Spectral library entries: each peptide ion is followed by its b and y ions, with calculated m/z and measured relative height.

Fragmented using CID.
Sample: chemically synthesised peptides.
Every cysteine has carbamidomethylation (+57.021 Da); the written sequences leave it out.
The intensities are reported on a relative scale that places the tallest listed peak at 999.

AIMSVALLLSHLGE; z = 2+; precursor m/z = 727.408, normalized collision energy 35
318.166:150 "y3"
403.201:40 "b4"
455.225:380 "y4"
502.269:80 "b5"
526.311:20 "y10(2+)"
542.257:440 "y5"
568.828:270 "b11(2+)"
569.827:170 "y11(2+)"
573.307:130 "b6"
625.370:60 "b12(2+)"
635.347:20 "y12(2+)"
653.881:999 "b13(2+)"
655.341:539 "y6"
686.391:220 "b7"
691.889:70 "y13(2+)"
768.425:250 "y7"
799.475:440 "b8"
881.509:170 "y8"
912.559:470 "b9"
952.546:200 "y9"
999.591:350 "b10"
1051.615:100 "y10"
1136.650:410 "b11"
1138.647:20 "y11"
1249.734:240 "b12"
1306.755:130 "b13"

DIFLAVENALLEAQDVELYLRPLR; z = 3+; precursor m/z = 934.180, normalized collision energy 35
376.187:80 "b3"
385.256:10 "y3"
409.256:10 "y6(2+)"
465.798:20 "y7(2+)"
489.271:70 "b4"
560.308:130 "b5"
579.853:30 "y9(2+)"
637.367:30 "y10(2+)"
654.441:10 "y5"
659.376:90 "b6"
701.396:60 "y11(2+)"
736.915:130 "y12(2+)"
788.419:80 "b7"
801.436:360 "y13(2+)"
817.504:20 "y6"
857.978:480 "y14(2+)"
902.462:100 "b8"
914.520:250 "y15(2+)"
950.039:140 "y16(2+)"
973.499:80 "b9"
1007.060:440 "y17(2+)"
1059.631:20 "y8"
1071.581:879 "y18(2+)"
1086.583:50 "b10"
1121.115:859 "y19(2+)"
1156.634:999 "y20(2+)"
1158.699:50 "y9"
1199.667:50 "b11"
1208.642:20 "b21(2+)"
1213.176:290 "y21(2+)"
1286.710:140 "y22(2+)"
1313.710:10 "b23(2+)"
1328.710:20 "b12"

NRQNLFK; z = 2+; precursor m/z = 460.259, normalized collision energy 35
147.113:160 "y1"
257.130:30 "b4(2+)"
261.158:10 "y4(2+)"
271.151:40 "b2"
294.181:300 "y2"
313.672:50 "b5(2+)"
325.187:140 "y5(2+)"
387.206:30 "b6(2+)"
399.210:50 "b3"
403.238:40 "y6(2+)"
407.265:70 "y3"
513.253:190 "b4"
521.308:40 "y4"
626.337:829 "b5"
649.367:70 "y5"
773.405:999 "b6"

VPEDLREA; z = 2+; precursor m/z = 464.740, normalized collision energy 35
197.128:20 "b2"
326.171:10 "b3"
375.199:20 "y3"
415.206:999 "y7(2+)"
420.217:20 "b7(2+)"
441.198:30 "b4"
488.283:40 "y4"
603.310:40 "y5"
732.352:110 "y6"
829.405:50 "y7"